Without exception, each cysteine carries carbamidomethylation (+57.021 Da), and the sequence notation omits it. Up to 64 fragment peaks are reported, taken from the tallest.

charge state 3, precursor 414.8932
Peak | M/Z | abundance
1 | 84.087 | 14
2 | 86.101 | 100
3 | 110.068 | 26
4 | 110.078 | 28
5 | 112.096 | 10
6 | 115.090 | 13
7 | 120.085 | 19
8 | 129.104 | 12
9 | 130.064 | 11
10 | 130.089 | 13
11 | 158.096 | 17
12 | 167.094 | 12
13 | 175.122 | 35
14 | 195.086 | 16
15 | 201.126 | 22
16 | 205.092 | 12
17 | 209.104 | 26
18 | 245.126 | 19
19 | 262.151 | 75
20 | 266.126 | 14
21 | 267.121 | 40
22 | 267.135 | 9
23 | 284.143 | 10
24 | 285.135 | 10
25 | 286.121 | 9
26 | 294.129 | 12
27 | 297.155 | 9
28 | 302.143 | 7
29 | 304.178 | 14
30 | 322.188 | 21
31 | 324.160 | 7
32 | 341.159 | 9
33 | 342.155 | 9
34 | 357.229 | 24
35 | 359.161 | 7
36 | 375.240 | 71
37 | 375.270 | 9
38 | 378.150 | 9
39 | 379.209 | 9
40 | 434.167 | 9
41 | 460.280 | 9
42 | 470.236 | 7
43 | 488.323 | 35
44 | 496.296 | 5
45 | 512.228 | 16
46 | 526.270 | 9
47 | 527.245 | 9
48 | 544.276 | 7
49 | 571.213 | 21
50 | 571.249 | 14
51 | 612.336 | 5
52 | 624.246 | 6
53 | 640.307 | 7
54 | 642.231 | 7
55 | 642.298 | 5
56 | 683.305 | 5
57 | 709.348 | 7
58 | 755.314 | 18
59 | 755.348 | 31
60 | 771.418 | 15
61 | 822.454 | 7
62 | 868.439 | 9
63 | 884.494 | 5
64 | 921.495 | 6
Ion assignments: y1 = 175.12, y2 = 262.15, y3 = 375.24, y4 = 488.32, y9 = 921.50, b3 = 322.19, b4 = 379.21, b5 = 526.27, b8 = 755.35, b9 = 868.44, y1-NH3 = 158.10, y2-NH3 = 245.13, y3-H2O = 357.23, b3-H2O = 304.18, internal-AHG = 266.13
Possible sequences:
- IAHGFGGDLISR | high, 99%
Modifications: none | Formula: C55H87N17O16 | Mass error: +4.9 ppm | Bond coverage: 7 of 11 | Protein: Flavin prenyltransferase UbiX (ubiX, O26011) | Position in protein: 95-106 | Species: Helicobacter pylori | Observed mass: 1241.658 Da | Order not fixed by the main ion series: I1-H3, G6-D8

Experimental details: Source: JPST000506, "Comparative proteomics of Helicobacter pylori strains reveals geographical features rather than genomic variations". Conditions of this sample: organism: Helicobacter pylori. The proteins had been digested by trypsin.